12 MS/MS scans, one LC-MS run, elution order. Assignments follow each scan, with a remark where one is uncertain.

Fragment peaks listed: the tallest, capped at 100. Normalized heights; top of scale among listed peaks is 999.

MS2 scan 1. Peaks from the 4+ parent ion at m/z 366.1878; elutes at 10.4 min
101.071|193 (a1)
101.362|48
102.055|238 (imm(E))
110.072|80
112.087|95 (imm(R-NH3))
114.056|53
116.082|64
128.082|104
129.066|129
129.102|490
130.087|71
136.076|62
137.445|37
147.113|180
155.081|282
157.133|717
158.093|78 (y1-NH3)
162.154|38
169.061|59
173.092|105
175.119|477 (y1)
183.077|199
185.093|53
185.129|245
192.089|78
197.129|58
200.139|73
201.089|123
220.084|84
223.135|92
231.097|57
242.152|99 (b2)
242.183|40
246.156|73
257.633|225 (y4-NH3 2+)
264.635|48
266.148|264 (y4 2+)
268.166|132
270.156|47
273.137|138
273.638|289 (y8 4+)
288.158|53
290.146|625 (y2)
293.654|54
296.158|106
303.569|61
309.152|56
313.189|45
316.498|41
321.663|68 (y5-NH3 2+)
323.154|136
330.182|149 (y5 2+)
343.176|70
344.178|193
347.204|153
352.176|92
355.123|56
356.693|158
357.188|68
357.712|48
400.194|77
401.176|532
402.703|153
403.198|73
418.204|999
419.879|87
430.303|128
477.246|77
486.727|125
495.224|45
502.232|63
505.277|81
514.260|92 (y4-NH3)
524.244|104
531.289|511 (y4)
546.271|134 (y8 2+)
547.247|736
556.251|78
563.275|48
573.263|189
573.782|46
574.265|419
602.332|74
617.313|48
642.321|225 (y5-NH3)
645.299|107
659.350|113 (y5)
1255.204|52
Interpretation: QLQERM(+15.99)QQLDR isolated at M+1
Probability correct: 70%
Other contenders: QLQERM(+15.99)QLQDR isolated at M+1 [25%]

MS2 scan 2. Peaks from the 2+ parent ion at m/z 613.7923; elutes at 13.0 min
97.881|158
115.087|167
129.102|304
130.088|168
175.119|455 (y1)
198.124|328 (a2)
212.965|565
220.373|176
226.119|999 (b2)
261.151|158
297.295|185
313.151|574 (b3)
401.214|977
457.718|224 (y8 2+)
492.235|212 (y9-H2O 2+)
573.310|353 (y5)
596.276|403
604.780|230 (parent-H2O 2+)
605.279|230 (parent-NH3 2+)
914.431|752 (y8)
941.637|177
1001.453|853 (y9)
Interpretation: PQSPEDQAQAR
Probability correct: 80%

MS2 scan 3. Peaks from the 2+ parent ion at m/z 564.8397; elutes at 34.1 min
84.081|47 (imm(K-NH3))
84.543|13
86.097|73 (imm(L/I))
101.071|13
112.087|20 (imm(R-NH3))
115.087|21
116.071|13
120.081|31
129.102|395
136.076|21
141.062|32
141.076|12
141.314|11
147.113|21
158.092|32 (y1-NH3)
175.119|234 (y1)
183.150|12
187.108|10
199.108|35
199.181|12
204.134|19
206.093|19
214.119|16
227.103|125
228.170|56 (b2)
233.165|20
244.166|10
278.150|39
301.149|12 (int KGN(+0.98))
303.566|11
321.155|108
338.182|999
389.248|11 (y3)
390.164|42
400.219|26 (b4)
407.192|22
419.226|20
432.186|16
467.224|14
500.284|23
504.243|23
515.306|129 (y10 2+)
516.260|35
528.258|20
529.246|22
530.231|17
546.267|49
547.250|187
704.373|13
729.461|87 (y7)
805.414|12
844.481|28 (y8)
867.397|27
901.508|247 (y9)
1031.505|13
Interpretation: VKGN(+0.98)GGLILTR
Probability correct: 99%
Modifications: deamidation on N4
Error: -1.2 ppm
Explained intensity: 28%

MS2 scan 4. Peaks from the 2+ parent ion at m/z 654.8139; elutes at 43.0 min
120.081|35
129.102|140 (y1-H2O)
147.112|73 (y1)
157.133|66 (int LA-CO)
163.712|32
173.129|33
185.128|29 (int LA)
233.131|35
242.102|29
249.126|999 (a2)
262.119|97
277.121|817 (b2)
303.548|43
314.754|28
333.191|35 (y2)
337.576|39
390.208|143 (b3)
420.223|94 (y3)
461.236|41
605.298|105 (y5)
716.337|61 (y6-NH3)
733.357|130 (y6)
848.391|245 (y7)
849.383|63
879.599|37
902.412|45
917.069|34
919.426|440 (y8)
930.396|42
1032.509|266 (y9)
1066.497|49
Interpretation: M(+31.99)LLADQGQSWK
Probability correct: 85%
Modifications: dioxidation on M1
Error: -3.6 ppm
Explained intensity: 84%

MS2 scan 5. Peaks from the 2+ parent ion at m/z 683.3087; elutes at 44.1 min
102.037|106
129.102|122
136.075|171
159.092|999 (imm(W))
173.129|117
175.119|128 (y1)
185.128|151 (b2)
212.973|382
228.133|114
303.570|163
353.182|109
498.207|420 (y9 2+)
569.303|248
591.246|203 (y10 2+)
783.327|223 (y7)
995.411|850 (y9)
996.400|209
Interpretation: LAWPDGEM(+31.99)STAR
Probability correct: 35%

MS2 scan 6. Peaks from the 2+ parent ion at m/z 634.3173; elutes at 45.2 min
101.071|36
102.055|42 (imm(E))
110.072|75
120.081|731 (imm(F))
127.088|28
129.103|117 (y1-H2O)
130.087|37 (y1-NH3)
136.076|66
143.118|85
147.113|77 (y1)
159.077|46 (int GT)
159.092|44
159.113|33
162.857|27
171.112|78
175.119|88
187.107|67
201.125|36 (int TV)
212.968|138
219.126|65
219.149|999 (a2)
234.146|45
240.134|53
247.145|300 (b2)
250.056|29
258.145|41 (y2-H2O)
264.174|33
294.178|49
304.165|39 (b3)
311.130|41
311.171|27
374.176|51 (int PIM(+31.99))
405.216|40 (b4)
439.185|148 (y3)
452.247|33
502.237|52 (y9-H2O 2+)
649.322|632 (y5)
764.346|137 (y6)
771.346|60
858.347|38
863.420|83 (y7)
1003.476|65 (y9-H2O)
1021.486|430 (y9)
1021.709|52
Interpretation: FVGTVDPIM(+31.99)EK
Probability correct: 90%
Modifications: dioxidation on M9
Error: +2.7 ppm
Explained intensity: 76%

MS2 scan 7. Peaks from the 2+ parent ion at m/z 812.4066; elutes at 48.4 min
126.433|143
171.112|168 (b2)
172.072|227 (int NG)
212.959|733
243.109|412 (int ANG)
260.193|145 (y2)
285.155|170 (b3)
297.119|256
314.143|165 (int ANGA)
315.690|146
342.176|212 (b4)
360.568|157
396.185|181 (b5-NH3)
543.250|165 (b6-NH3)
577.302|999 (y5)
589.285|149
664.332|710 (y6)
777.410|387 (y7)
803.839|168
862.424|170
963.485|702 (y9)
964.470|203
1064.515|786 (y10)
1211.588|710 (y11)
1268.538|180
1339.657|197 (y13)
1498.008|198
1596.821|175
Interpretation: VANGAFTGEISP(+15.99)GM(+15.99)IK
Probability correct: 70%

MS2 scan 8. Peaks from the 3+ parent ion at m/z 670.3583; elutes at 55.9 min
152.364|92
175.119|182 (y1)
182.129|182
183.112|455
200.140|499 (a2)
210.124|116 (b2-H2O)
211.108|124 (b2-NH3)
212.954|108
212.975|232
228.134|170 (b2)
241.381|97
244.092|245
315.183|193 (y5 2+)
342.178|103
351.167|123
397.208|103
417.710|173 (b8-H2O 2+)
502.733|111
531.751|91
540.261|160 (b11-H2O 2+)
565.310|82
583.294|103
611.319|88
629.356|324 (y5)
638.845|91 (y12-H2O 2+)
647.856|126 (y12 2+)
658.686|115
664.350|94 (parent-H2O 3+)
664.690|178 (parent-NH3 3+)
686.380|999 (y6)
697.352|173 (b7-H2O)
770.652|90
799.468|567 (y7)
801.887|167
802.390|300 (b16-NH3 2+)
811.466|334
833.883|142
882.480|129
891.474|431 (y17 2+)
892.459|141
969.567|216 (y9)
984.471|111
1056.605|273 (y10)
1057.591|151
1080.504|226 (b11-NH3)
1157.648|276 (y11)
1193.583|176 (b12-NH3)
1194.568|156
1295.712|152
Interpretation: QVSASELHTSGILGPE(+14.02)TLR
Probability correct: 85%
Modifications: methylation on E16
Error: -2.9 ppm
Explained intensity: 61%

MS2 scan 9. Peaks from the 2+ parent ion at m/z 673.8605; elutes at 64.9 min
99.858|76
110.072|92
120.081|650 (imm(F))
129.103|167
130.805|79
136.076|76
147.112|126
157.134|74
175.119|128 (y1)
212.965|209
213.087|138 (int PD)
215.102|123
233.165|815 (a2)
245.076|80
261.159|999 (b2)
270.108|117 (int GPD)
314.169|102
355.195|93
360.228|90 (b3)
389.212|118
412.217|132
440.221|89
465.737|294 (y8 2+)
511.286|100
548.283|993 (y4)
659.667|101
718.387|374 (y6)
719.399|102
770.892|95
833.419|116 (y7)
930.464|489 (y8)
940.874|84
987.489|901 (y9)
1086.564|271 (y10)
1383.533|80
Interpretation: FLVGPDGIP(+15.99)IM(+15.99)R
Probability correct: 75%

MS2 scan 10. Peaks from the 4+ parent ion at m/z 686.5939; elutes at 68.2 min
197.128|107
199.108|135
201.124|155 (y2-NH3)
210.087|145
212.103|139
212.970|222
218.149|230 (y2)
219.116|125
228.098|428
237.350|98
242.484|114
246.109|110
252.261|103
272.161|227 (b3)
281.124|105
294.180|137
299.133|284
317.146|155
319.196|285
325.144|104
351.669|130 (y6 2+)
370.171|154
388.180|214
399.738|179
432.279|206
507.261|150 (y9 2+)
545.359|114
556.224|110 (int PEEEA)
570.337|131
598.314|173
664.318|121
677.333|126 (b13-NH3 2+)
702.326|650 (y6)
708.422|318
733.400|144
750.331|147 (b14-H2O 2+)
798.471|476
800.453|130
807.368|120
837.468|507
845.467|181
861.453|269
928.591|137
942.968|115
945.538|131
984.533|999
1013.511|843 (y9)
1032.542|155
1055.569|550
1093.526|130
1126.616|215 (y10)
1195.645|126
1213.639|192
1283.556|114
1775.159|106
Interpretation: VATPVDWKN(+0.98)GDSVM(+15.99)VLPTIPEEEAK isolated at M+1
Probability correct: 60%

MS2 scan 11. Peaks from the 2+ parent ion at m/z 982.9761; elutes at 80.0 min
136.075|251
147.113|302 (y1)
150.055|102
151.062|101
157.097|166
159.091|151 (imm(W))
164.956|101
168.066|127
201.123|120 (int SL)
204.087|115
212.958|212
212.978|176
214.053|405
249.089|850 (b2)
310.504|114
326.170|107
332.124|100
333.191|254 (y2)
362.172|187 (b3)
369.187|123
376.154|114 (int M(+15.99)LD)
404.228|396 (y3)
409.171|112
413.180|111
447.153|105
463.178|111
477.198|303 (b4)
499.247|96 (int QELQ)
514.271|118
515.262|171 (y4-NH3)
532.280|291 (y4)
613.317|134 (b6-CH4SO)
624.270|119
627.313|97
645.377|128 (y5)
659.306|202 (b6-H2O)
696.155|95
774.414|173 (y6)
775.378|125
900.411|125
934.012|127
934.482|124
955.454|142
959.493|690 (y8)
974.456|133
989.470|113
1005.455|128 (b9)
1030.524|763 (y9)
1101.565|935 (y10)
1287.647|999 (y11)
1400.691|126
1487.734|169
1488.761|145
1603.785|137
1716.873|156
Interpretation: TM(+15.99)LDSLWAAGQELQAWK isolated at M+1
Probability correct: 75%

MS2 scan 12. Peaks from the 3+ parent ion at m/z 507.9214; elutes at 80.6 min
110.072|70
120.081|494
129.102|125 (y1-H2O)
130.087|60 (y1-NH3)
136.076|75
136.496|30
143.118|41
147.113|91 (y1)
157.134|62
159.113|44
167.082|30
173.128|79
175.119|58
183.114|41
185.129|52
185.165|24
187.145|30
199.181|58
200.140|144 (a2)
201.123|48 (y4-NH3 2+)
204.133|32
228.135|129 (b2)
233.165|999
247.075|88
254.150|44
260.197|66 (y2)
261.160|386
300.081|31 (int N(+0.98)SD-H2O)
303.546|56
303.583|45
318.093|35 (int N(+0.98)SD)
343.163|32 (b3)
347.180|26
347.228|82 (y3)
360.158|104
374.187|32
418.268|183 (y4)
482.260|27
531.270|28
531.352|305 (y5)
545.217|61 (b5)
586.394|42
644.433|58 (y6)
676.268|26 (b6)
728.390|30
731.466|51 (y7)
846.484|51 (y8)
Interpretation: NLN(+0.98)SDMDSILASLK
Probability correct: 95%
Modifications: deamidation on N3
Error: +2.1 ppm
Explained intensity: 34%

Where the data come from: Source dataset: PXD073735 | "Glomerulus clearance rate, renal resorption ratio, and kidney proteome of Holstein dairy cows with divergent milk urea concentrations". The sample material stems from Bos taurus. Sample conditions: strain: German Holstein; material: kidney cortex and medulla; medium: total mixed ration, 15% crude protein. Protease for the digest: trypsin. Instrument: Q Exactive HF.